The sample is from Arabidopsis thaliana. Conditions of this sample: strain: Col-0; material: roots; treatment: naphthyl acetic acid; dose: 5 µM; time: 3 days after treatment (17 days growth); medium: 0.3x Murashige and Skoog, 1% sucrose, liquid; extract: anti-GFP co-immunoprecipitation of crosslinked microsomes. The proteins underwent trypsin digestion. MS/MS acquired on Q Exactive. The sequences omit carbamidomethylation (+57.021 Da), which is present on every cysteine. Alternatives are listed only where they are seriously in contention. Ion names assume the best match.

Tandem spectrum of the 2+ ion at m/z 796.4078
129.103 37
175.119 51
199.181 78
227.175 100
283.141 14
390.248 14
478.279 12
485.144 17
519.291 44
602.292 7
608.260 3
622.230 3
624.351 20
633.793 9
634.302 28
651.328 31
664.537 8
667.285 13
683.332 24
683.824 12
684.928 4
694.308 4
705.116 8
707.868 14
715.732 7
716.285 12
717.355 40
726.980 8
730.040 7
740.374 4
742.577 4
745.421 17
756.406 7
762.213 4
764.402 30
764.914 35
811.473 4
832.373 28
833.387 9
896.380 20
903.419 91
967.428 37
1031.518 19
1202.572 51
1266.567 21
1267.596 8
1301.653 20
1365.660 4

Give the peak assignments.
175.119 y1
390.248 y3
519.291 y4
896.380 y7
967.428 y8
1266.567 y11
633.793 y11^2+
1365.660 y12
683.332 y12^2+
227.175 b2
811.473 b8
1202.572 b11
717.355 y6-CH4SO
903.419 y8-CH4SO
1031.518 y9-CH4SO
1301.653 y12-CH4SO
651.328 y12-CH4SO^2+
199.181 a2

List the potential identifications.
ILVGNKADM(ox)DESKR (confidence 0.99)

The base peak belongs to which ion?
m/z 227.175 is identified as b2, representing the first 2 residues (IL), charge 1+.

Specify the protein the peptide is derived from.
Ras-related protein RABE1a (RABE1A, O24466), residues 124 to 137; number of other genes with the same peptide: 6.